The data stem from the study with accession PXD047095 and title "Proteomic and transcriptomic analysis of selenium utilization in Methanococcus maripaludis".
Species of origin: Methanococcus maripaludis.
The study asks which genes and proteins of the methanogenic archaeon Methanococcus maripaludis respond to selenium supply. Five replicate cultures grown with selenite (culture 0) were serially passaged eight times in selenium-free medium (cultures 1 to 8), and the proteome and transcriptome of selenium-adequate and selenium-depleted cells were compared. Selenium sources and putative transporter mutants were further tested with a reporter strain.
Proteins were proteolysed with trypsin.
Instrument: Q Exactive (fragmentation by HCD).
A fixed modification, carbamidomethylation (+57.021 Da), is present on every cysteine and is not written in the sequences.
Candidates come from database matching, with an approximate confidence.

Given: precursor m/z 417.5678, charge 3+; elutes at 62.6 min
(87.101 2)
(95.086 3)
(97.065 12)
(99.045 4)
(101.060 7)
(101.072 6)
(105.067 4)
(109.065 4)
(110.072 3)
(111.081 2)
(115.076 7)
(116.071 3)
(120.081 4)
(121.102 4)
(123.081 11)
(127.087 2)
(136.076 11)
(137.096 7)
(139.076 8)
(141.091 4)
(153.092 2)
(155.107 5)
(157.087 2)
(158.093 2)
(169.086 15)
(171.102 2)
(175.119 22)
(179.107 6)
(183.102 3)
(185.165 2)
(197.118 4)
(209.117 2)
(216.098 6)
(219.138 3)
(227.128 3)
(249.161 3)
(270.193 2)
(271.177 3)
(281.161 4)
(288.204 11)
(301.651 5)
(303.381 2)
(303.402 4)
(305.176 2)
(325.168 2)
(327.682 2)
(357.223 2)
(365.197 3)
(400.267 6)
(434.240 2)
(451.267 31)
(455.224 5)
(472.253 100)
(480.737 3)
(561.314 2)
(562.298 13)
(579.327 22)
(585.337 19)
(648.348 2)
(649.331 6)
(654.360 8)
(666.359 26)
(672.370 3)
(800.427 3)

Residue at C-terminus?
Arginine, symbol R.

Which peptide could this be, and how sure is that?
RLSDISQYLR (0.99)

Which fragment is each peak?
175.12 (y_1), 288.20 (y_2), 451.27 (y_3), 579.33 (y_4), 666.36 (y_5), 270.19 (b_2), 357.22 (b_3), 472.25 (b_4), 585.34 (b_5), 672.37 (b_6), 800.43 (b_7), 158.09 (y_1-NH3), 271.18 (y_2-NH3), 434.24 (y_3-NH3), 561.31 (y_4-H2O), 562.30 (y_4-NH3), 648.35 (y_5-H2O), 649.33 (y_5-NH3), 325.17 (y_5-NH3 2+), 127.09 (b_2-NH3 2+), 455.22 (b_4-NH3), 654.36 (b_6-H2O), 327.68 (b_6-H2O 2+), 216.10 (internal SQ), 101.07 (imm. Q), 136.08 (imm. Y)

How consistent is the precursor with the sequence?
The computed m/z is 417.5666; the error is therefore +2.9 ppm.

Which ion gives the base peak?
The peak at m/z 472.253 is assigned to b_4, which represents the first 4 residues (RLSD), charge 1+.

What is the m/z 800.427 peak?
m/z 800.427 = b_7; the first 7 residues (RLSDISQ), charge 1+.